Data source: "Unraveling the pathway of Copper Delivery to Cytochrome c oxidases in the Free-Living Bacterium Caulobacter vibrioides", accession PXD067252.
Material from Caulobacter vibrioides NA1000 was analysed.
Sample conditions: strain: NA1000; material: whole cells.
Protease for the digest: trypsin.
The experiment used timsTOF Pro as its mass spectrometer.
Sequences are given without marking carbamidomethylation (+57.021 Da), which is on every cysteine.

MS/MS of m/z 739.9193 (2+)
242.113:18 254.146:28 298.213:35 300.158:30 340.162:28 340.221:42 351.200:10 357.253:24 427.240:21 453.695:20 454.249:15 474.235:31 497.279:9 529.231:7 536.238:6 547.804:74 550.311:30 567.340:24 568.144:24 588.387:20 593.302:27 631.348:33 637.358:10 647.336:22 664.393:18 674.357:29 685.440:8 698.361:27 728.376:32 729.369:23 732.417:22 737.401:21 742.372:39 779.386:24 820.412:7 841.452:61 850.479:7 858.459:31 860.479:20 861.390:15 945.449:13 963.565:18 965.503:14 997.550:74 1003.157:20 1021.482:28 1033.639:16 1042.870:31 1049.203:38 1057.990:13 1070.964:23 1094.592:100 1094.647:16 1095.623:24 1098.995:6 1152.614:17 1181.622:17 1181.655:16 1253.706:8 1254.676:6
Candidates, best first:
#1 LIASPGVLGYVFSR: 0.90
Formula: C70H111N17O18
Error: -3.5 ppm
Matched intensity: 28%
Bonds covered: 5 of 13
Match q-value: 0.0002
Source protein: Uncharacterized protein (CCNA_03082, A0A0H3CDW3)
Protein's organism: Caulobacter vibrioides
Measured neutral mass: 1477.824 Da
Order taken from the database: L1-A3, G6-V7, G9-R14
Ion assignments: int. SPG (242.11), b3 (298.21), y10^2 (547.80), y6 (728.38), y7 (841.45), y9 (997.55), y10 (1094.59), y11 (1181.62)